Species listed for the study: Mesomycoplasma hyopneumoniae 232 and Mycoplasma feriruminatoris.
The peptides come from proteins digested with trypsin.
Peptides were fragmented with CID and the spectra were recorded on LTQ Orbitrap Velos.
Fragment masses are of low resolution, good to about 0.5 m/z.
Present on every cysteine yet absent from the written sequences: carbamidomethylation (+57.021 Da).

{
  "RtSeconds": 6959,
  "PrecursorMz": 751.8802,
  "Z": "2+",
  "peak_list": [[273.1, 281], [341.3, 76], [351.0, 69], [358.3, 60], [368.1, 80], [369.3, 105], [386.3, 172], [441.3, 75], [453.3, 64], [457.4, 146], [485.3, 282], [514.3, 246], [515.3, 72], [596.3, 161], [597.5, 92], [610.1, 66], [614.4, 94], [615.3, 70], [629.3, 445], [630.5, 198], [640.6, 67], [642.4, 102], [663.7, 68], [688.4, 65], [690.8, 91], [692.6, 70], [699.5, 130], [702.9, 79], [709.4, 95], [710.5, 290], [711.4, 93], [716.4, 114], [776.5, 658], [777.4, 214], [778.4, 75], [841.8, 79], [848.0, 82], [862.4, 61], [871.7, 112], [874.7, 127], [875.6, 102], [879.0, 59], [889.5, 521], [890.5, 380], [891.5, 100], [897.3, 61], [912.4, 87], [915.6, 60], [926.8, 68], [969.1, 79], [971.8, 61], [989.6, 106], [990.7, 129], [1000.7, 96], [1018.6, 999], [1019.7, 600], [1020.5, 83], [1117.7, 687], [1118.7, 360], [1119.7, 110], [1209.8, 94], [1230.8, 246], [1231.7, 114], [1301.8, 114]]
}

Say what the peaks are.
514.3 = y4, 629.3 = y5, 776.5 = y6, 889.5 = y7, 1018.6 = y8, 1117.7 = y9, 1230.8 = y10, 1301.8 = y11, 273.1 = b3, 386.3 = b4, 485.3 = b5, 614.4 = b6, 874.7 = b8, 989.6 = b9, 1209.8 = b11, 642.4 = y11-18^2, 368.1 = b4-18, 369.3 = b4-17, 596.3 = b6-18, 709.4 = b7-18, 710.5 = b7-17, 358.3 = a4, 457.4 = y3 or a5, 699.5 = a7 or y12-18^2, 515.3 = y4 iso1, 711.4 = b7-17 iso1, 777.4 = y6 iso1, 890.5 = y7 iso1, 1019.7 = y8 iso1, 1118.7 = y9 iso1, 1231.7 = y10 iso1

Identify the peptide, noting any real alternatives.
SNALVELFDGYFK - near certain, 99%